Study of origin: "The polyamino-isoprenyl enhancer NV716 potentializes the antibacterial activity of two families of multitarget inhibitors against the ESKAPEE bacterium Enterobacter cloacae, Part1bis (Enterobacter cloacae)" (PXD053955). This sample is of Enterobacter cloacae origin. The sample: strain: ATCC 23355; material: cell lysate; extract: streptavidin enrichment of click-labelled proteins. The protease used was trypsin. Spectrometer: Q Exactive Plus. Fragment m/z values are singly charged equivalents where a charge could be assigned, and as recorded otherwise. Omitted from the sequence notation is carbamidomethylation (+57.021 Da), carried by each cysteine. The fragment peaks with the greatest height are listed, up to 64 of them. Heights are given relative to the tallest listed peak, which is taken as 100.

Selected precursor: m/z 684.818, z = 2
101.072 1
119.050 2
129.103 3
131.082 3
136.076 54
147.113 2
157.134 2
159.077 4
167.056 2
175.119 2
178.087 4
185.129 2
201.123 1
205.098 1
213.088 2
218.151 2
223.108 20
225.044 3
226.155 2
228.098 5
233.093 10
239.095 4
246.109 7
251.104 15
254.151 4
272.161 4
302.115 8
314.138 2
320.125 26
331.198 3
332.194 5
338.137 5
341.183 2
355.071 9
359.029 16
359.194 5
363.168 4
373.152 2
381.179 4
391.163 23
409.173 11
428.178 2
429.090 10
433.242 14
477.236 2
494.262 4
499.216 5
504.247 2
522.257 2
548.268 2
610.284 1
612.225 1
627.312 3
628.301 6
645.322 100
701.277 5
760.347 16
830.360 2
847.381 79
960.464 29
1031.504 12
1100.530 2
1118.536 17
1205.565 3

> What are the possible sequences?
YSSAISDPDTNAK
ID confidence: 0.99

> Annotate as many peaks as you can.
645.322 -> y6+, 847.381 -> y8+, 136.076 -> immonium Y, 960.464 -> y9+, 320.125 -> b3-H2O+, 391.163 -> b4-H2O+, 223.108 -> a2+, 1118.536 -> y11+, 760.347 -> y7+, 251.104 -> b2+, 433.242 -> y4+, 1031.504 -> y10+, 409.173 -> b4+, 233.093 -> b2-H2O+, 246.109 -> int. SSA, 628.301 -> y6-NH3+, 332.194 -> y3+, 359.194 -> int. SSAI, 499.216 -> int. PDTNA, 338.137 -> b3+, 228.098 -> int. SSA-H2O, 494.262 -> a5+, 159.077 -> int. SA, 272.161 -> int. SAI, 254.151 -> int. SAI-H2O, 381.179 -> a4+, 1205.565 -> y12+, 627.312 -> y6-H2O+, 131.082 -> int. SA-CO, 129.103 -> y1-H2O+, 548.268 -> y5+, 147.113 -> y1+, 157.134 -> int. AI-CO, 522.257 -> b5+, 830.360 -> y8-NH3+, 1100.530 -> y11-H2O+, 218.151 -> y2+, 504.247 -> b5-H2O+, 185.129 -> int. AI, 428.178 -> int. PDTN, 213.088 -> int. DP, 314.138 -> int. PDT, 201.123 -> y2-NH3+

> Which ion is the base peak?
m/z 645.322 is due to y6+, that is, the last 6 residues (PDTNAK), charge 1+.